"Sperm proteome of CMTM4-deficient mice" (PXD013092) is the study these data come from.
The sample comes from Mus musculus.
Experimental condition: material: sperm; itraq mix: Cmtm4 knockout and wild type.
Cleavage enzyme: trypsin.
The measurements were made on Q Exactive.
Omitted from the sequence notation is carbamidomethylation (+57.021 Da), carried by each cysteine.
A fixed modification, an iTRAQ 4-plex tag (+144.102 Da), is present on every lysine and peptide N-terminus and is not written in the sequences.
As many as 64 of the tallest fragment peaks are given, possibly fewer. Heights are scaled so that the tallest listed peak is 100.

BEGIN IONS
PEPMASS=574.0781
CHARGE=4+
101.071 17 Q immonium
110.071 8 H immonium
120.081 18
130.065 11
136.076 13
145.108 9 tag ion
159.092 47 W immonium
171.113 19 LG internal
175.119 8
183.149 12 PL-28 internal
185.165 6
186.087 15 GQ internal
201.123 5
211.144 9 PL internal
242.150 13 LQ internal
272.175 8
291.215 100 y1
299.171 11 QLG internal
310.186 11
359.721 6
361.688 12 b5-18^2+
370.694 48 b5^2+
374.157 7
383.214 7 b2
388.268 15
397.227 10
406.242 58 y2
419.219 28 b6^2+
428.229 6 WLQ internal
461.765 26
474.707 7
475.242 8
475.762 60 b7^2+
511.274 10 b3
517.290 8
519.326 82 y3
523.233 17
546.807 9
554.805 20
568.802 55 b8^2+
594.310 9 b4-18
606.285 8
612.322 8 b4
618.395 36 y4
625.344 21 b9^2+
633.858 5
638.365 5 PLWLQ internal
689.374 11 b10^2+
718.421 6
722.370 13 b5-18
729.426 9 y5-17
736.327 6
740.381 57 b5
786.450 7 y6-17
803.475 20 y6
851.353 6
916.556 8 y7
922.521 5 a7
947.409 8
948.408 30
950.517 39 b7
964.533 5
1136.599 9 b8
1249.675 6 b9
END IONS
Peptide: THQTQPLWLQLGQVLDK
Reliability: very strong
Mods: only the fixed ones
Precursor error: -0.0 ppm
Intensity explained: 76%
Backbone bonds with an ion: 14 of 16
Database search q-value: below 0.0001
Protein: Ubiquitin-like protein 4B (Ubl4b, Q9CQ84)
Protein positions: 82-98
Protein's organism: Mus musculus
Measured neutral mass: 2292.283 Da
Order not shown by the fragments: T1-H2, G12-Q13